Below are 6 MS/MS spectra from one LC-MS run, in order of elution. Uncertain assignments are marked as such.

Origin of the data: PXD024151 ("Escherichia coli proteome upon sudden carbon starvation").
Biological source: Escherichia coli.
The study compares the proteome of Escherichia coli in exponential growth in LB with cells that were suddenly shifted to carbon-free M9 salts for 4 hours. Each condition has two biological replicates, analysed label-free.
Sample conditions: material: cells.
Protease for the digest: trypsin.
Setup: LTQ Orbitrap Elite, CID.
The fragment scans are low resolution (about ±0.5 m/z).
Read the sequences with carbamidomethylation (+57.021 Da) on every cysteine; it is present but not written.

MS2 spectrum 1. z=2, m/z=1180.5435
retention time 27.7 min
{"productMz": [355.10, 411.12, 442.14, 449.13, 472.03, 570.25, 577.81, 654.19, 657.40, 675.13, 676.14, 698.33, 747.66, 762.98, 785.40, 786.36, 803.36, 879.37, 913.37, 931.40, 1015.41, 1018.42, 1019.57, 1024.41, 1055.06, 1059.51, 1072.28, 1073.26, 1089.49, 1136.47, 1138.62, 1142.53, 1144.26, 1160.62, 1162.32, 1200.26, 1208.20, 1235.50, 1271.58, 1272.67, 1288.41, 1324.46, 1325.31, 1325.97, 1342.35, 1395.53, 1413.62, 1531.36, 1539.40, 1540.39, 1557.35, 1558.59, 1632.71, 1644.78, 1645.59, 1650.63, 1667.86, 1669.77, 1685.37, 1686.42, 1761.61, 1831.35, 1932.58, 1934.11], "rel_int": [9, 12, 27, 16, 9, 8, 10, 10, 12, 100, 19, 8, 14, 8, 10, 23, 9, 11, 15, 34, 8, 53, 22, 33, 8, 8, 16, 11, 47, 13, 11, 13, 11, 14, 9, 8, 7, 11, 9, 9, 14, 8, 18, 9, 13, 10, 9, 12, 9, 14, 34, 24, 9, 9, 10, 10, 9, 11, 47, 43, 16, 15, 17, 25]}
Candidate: AQEVTADNN[Deamidated]QQAASGAQPEQSKS
Probability correct: 0.35
Could also be: AQEVTADN[Deamidated]NQQAASGAQPEQSKS 0.30; AQEVTADNNQ[Deamidated]QAASGAQPEQSKS 0.20; AQ[Deamidated]EVTADNNQQAASGAQPEQSKS 0.05
Positional isomers that this scan does not fully resolve.
Marked peaks (first sequence):
b4-NH3 411.12
y4 449.13
y6 675.13
y6 isotope 676.14
y7 803.36
y9 931.40
y10 1018.42
y10 isotope 1019.57
b10-NH3 1055.06
b10 1072.28
b10 isotope 1073.26
y11 1089.49
y12 1160.62
b11 1200.26
b12 or y13-NH3 1271.58
y13 1288.41
b13-H2O 1324.46
b13-NH3 1325.31
b13 1342.35
y15 1531.36
b16-H2O 1539.40
b16-NH3 1540.39
b16 1557.35
y16 1645.59
b17 1685.37
b17 isotope 1686.42
y19 1932.58

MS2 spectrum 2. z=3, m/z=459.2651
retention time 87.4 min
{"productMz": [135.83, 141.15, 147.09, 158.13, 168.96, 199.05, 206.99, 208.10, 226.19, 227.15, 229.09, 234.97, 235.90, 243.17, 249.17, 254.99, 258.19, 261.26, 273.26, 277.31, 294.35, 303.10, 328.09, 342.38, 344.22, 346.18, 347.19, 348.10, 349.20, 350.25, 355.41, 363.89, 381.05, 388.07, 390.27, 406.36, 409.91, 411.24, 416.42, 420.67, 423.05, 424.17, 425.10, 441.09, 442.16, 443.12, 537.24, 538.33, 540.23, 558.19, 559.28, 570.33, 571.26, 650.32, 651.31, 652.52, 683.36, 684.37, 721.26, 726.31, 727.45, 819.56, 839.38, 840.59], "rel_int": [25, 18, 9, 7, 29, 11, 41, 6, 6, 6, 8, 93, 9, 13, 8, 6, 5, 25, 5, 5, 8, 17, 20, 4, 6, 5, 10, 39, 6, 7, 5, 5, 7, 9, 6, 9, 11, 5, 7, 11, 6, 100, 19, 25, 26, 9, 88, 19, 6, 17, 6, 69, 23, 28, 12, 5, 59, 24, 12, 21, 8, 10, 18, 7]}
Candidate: [Delta:H(2)C(2)]-AANKFPAIIYGGK
Probability correct: 0.75
Marked peaks:
y1 147.09
b2 168.96
a3 254.99
b6++ 328.09
y8++ 409.91
b8++ 420.67
y4 424.17
y4 isotope 425.10
y5 537.24
y5 isotope 538.33
b5-H2O 540.23
b5 558.19
b5 isotope 559.28
y6 650.32
y6 isotope 651.31
y7 721.26
b7 726.31
b7 isotope 727.45
b8 839.38

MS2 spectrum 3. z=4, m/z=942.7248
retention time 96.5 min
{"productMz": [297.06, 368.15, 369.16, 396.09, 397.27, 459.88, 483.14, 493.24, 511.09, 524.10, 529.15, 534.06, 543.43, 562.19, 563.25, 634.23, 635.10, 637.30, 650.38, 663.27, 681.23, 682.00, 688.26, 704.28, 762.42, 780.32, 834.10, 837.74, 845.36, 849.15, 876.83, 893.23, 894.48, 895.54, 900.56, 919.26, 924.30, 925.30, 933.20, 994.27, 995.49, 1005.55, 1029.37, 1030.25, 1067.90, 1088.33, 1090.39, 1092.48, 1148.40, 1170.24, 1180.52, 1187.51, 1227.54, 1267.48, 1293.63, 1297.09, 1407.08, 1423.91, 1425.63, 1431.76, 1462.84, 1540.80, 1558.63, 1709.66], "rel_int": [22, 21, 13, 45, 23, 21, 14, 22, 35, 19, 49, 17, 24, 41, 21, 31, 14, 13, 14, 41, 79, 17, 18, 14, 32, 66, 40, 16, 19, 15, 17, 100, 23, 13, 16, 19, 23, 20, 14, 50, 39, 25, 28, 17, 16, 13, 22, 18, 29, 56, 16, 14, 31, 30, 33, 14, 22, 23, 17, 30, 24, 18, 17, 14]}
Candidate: GGPLADGIVITPSHNPPEDGGIKYNPPN[Deamidated]GGPADTNVTK
Probability correct: 0.60
Could also be: GGPLADGIVITPSHNPPEDGGIKYN[Deamidated]PPNGGPADTNVTK 0.10; GGPLADGIVITPSHN[Deamidated]PPEDGGIKYNPPNGGPADTNVTK 0.10
Positional isomers that this scan does not fully resolve.
Marked peaks (first sequence):
a4 297.06
a5 368.15
b5 396.09
a6 483.14
b6 511.09
y5 562.19
y19+++ 634.23
b8-H2O 663.27
b8 681.23
b9 780.32
b25+++ 834.10
y8 845.36
b18++ 876.83
y34+++ 1148.40
y23++ 1170.24
y24++ 1227.54

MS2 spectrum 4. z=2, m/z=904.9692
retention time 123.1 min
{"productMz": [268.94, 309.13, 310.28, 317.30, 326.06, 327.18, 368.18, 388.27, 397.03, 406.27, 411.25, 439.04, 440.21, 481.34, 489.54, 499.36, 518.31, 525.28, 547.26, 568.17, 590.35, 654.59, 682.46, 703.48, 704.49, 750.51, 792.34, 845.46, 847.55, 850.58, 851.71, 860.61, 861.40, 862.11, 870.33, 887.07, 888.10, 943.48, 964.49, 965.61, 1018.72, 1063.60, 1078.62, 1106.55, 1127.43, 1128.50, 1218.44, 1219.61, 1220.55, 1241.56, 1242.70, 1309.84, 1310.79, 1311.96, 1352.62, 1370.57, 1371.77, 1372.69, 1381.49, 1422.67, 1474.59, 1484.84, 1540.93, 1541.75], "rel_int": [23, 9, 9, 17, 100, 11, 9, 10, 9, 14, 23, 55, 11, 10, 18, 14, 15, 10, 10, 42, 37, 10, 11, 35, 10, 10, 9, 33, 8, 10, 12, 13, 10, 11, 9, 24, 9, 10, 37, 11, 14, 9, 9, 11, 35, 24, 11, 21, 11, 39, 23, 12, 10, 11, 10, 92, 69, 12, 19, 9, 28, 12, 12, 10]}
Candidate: [Delta:H(2)C(2)]-NGAGIENYNFITTAGLK
Probability correct: 0.90
Precursor error: +7.4 ppm
Matched intensity: 63%
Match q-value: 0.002
Marked peaks:
b3 268.94
b4-NH3 309.13
y3 317.30
b4 326.06
y4 388.27
a5 411.25
b5 439.04
b5 isotope 440.21
b6 568.17
y6 590.35
b7 682.46
y7 703.48
y7 isotope 704.49
b8 845.46
y8 850.58
y9 964.49
y9 isotope 965.61
b10 1106.55
y10 1127.43
y10 isotope 1128.50
b11 1219.61
b11 isotope 1220.55
y11 1241.56
y11 isotope 1242.70
y12-H2O 1352.62
y12 1370.57
b14-H2O 1474.59
y14 1540.93
y14 isotope 1541.75

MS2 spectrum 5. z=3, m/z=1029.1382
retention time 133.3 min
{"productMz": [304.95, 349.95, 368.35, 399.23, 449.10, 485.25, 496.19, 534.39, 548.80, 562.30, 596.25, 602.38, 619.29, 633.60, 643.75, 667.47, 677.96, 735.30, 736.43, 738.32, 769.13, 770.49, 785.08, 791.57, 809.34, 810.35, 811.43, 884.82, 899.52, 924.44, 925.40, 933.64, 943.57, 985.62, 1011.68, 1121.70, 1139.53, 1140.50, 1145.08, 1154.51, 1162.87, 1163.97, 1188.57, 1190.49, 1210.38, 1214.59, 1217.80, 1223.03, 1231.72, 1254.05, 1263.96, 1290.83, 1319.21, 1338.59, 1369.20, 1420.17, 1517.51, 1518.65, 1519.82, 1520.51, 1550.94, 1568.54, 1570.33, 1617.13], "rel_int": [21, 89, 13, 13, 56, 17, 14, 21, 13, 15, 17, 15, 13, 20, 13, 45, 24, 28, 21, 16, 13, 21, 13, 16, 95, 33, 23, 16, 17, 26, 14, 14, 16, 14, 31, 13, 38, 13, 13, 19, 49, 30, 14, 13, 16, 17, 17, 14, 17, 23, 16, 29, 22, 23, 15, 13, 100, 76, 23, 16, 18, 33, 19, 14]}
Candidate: DAYVLAEGQNELQVPMTYTDAAGNTFTK with a potassium ion in place of a proton (+37.956 Da); the site is not settled
Probability correct: 0.90
Marked peaks:
b3 349.95
b4 449.10
y4 496.19
b5 562.30
y6 667.47
y7 738.32
b14++ 785.08
y8 809.34
y8 isotope 810.35
y9 924.44
y9 isotope 925.40
y21++ 1162.87
y11 1188.57
b11-H2O or b22++ 1210.38
y24++ 1319.21
y14 1517.51
y14 isotope 1518.65
b14 1568.54

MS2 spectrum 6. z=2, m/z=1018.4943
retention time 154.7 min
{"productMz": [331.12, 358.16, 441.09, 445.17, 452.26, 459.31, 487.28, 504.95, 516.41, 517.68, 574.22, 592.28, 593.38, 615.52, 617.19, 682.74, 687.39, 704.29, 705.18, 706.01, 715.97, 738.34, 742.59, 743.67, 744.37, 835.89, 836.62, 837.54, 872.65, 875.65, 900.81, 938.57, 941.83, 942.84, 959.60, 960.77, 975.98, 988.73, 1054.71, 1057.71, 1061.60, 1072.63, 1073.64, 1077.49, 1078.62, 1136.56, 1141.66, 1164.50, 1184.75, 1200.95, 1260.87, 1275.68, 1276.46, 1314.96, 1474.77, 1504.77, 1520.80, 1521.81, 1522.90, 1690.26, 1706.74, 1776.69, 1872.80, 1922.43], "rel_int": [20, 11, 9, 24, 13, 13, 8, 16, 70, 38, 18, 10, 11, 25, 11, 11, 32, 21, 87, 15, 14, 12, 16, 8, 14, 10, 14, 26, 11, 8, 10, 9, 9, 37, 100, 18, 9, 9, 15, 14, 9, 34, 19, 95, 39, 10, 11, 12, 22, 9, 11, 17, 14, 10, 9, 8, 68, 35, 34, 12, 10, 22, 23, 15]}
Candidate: [Formyl]-MTDSELMQLSEQVGQALK
Probability correct: 0.90
Precursor error: +6.8 ppm
Matched intensity: 61%
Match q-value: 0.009
Marked peaks:
y3 331.12
b3-H2O 358.16
b4-H2O 445.17
y4 459.31
y5 516.41
b5-H2O 574.22
b5 592.28
y6 615.52
b6-H2O 687.39
b6 705.18
b6 isotope 706.01
y8 872.65
y9 959.60
y9 isotope 960.77
y10-H2O 1054.71
y10 1072.63
y10 isotope 1073.64
b9 1077.49
b9 isotope 1078.62
a10 1136.56
b10 1164.50
b11-H2O 1275.68
b13 1520.80
b13 isotope 1521.81
b16 1776.69
b17-NH3 1872.80